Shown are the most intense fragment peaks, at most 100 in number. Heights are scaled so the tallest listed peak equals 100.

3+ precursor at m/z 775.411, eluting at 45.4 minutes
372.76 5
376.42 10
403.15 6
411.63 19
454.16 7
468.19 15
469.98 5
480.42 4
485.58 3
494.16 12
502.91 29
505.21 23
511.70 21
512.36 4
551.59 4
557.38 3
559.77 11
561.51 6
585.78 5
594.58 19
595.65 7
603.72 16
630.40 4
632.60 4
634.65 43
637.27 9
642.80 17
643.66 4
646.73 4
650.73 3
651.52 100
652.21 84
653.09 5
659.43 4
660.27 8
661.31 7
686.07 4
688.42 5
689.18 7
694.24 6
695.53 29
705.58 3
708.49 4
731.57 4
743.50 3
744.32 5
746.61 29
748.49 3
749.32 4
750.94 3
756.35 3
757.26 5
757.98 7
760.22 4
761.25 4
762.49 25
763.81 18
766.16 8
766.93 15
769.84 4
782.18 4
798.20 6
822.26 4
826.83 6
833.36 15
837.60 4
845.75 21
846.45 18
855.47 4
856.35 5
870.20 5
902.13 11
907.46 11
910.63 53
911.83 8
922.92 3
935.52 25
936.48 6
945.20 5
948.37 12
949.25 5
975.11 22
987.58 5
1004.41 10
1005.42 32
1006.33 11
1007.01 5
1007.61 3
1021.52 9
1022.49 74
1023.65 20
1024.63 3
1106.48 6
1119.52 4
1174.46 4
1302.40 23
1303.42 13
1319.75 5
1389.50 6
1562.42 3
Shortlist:
1) (+229.16)-HINNNLSPSLGDAQEEK(+229.16)	99%
Mods: a TMT 6/10/11-plex tag on the N-terminus and a TMT 6/10/11-plex tag on K17
Matched intensity: 57%
Cleavages seen: 14 of 16
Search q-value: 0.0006
Taxon: Mus musculus
Order taken from the database: H1-I2
Fragment ions:
y1: 376.42
b5 2+: 411.63
b6 2+: 468.19
b2: 480.42
y2: 505.21
b7 2+: 511.70
y8 2+: 559.77
b9 2+ or y9 2+: 603.72
y3: 634.65
y10-H2O 2+: 642.80
y10 2+: 652.21
b10 2+: 660.27
y11 2+: 695.53
b4: 708.49
y4-H2O: 744.32
b12 2+: 746.61
y4: 762.49
b5: 822.26
y5: 833.36
b14 2+: 845.75
a6: 907.46
b15 2+: 910.63
y15 2+: 922.92
b6: 935.52
b6 isotope: 936.48
y6: 948.37
y6 isotope: 949.25
b16 2+: 975.11
b7-H2O: 1004.41
y7: 1005.42
y7 isotope: 1006.33
b7: 1022.49
b7 isotope: 1023.65
b8: 1119.52
b10: 1319.75
y11: 1389.50

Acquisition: Species in the dataset: Homo sapiens and Mus musculus. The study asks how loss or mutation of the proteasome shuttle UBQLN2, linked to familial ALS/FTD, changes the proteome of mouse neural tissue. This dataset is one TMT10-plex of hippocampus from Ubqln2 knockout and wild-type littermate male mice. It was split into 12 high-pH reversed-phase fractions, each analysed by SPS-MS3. Cleavage enzyme: trypsin. The fragmentation method was CID. Expect fragment mass errors of up to 0.5 m/z.